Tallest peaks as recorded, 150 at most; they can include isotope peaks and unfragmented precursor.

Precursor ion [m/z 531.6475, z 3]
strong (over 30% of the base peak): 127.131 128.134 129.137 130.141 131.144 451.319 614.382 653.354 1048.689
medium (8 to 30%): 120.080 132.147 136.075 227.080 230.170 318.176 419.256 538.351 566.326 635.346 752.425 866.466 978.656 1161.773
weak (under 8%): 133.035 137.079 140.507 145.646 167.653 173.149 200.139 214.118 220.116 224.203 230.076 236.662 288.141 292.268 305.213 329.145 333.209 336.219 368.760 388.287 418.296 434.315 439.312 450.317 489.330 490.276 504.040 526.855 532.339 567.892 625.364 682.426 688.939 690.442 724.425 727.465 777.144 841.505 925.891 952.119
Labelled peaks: 120.08 [imm(F)] | 127.13 [tag reporter] | 128.13 [tag reporter] | 129.14 [tag reporter] | 130.14 [tag reporter] | 131.14 [tag reporter] | 132.15 [tag reporter] | 136.08 [imm(Y)] | 137.08 [imm(Y) isotope] | 214.12 [internal-VN] | 305.21 [tag ion] | 419.26 [b1] | 451.32 [y1] | 566.33 [b2] | 614.38 [y2] | 625.36 [a3] | 635.35 [b3-H2O] | 653.35 [b3] | 724.43 [a4] | 727.47 [y3] | 752.43 [b4] | 841.51 [y4] | 866.47 [b5]
Best match: (tmtpro)-NFSVNLYK(tmtpro) [99%]
PTMs: a TMTpro tag on the N-terminus and a TMTpro tag on K8
Elemental formula: C62[13C]14H119N13[15N]4O19
Matched intensity: 71%
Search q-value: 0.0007
Protein's organism: Rattus norvegicus
Observed mass: 1591.921 Da
Residues whose order the peaks leave open: none

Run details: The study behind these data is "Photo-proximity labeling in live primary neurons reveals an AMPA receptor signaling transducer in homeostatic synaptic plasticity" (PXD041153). In terms of species, the sample is from Rattus norvegicus. Sample details: material: primary neurons. Protease: trypsin. The instrument used was Orbitrap Exploris 480. Where isotope peaks gave a fragment's charge, it was converted to its singly charged m/z.